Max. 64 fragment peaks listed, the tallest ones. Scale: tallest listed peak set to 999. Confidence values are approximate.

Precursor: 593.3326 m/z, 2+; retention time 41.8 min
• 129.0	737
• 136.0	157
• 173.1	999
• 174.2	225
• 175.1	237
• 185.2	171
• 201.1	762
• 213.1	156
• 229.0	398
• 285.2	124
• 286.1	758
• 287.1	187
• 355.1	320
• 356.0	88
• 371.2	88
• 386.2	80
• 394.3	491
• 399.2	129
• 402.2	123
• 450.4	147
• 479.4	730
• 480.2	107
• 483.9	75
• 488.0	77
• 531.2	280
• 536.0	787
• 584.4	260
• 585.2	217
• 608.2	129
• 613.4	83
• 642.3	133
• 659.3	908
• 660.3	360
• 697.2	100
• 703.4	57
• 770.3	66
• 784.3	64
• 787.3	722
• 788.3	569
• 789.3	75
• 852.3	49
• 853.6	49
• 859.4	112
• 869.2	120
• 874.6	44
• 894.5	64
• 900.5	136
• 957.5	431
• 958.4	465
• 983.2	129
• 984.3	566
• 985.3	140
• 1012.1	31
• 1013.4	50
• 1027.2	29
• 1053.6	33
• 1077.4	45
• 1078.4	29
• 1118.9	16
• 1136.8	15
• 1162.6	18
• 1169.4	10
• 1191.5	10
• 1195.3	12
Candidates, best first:
1. DLGLKQENIR	high, 99%
PTMs: none
Chemical formula: C50H88N16O17
Calculated monoisotopic mass: 1184.6513 Da
Mass error: -0.6 ppm
Explained intensity: 53%
Cleavages seen: 8 of 9
Termini: one end was not made by the enzyme
Order taken from the database: N8-I9
Peaks accounted for: 175.1 = y1 | 201.1 = a2 | 229.0 = b2 | 286.1 = b3 | 371.2 = a4 | 394.3 = y6²⁺ | 399.2 = b4 | 402.2 = y3 | 479.4 = y8²⁺ | 531.2 = y4 | 536.0 = y9²⁺ | 584.4 = parent-H2O²⁺ | 642.3 = y5-NH3 | 659.3 = y5 | 660.3 = y5+i | 770.3 = y6-NH3 | 784.3 = b7 | 787.3 = y6 | 900.5 = y7 | 957.5 = y8 | 1053.6 = y9-NH3

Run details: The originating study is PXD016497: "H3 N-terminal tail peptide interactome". The sample derives from Xenopus laevis. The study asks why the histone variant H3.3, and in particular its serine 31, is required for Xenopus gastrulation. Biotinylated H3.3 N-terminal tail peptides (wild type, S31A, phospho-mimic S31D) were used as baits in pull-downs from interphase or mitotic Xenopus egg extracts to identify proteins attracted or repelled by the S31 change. Conditions of this sample: material: egg extract; extract: biotinylated H3.3 N-terminal tail peptide pull-down, streptavidin beads. Digestion of the proteins employed trypsin. Peptides were fragmented with HCD and the spectra were recorded on Orbitrap Fusion. Fragment tolerance: 0.5 m/z.